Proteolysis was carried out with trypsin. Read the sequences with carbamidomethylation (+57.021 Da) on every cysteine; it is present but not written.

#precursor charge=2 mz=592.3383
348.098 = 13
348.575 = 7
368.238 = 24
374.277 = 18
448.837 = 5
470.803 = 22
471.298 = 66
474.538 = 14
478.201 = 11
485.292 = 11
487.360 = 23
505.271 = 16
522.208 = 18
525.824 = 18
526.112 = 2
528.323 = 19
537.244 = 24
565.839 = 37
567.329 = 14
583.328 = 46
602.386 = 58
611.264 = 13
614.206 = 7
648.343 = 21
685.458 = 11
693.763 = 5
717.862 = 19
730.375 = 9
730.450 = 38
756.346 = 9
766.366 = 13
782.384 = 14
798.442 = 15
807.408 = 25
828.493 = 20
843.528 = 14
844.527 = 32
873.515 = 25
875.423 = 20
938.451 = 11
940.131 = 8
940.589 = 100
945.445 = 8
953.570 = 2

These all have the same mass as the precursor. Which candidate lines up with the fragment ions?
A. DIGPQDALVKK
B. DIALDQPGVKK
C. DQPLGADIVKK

C, DQPLGADIVKK. b and y ions matched in the spectrum: 2 for A, 1 for B and 7 for C.

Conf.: confident
Assignments: 374.277 y3+ | 487.360 y4+ | 602.386 y5+ | 730.450 y7+ | 843.528 y8+ | 940.589 y9+ | 470.803 y9++ | 525.824 y10-H2O++ | 583.328 precursor-H2O++